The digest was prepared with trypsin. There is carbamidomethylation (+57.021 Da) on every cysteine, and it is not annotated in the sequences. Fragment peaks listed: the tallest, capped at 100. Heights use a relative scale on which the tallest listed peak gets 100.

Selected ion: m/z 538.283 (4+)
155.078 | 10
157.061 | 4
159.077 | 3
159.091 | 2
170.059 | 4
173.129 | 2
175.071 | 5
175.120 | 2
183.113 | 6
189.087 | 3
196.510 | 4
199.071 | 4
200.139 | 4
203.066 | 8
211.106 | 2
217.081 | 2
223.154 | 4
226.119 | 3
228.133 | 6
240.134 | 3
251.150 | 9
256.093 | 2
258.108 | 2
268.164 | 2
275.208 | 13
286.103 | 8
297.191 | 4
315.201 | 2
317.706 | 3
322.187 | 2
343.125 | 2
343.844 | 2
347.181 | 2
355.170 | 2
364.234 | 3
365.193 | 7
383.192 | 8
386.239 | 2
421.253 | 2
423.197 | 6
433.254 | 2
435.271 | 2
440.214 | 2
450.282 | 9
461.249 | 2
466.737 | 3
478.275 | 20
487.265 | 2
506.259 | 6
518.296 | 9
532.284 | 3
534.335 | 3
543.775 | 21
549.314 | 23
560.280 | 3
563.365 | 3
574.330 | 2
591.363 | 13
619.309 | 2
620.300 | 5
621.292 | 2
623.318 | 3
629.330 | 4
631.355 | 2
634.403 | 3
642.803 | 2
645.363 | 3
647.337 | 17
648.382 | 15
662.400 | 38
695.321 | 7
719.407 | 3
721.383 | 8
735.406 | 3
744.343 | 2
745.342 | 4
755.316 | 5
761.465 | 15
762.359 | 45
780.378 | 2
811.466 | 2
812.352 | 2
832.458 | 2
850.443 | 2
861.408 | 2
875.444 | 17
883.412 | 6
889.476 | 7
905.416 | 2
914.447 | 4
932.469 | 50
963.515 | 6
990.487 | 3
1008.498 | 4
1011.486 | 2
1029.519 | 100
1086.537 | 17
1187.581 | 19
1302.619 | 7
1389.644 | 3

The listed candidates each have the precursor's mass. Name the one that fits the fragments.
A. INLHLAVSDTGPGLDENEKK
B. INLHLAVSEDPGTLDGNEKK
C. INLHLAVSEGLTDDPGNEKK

Option: A; peptide: INLHLAVSDTGPGLDENEKK. b and y ions matched: 22 for A, 11 for B and 12 for C.

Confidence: 98%
Peaks accounted for: 1029.519 [y9], 932.469 [y8], 762.359 [y6], 662.400 [b6], 543.775 [y10++], 478.275 [b4], 1187.581 [y11], 875.444 [y7], 1086.537 [y10], 647.337 [y5], 761.465 [b7], 591.363 [b5], 275.208 [y2], 251.150 [internal LH], 518.296 [y4], 450.282 [a4], 203.066 [internal SD], 383.192 [internal PGLD], 365.193 [internal NLH], 695.321 [y13++], 1302.619 [y12], 228.133 [b2], 963.515 [b9], 506.259 [y9-H2O++], 175.071 [internal SD-CO], 200.139 [a2], 223.154 [internal LH-CO], 745.342 [y6-NH3], 629.330 [y5-H2O], 199.071 [internal DT-H2O], 914.447 [y8-H2O], 1389.644 [y13], 645.363 [b6-NH3], 563.365 [a5], 189.087 [internal DT-CO], 159.077 [internal TG], 634.403 [a6], 364.234 [internal LHL], 466.737 [y8++], 211.106 [b2-NH3], 435.271 [internal LHLA], 343.844 [y9+++], 322.187 [internal HLA], 268.164 [internal PGL], 421.253 [internal HLAV], 642.803 [y12-H2O++], 461.249 [b4-NH3], 217.081 [internal DT], 744.343 [y6-H2O], 574.330 [b5-NH3], 780.378 [y15++], 386.239 [y3-H2O]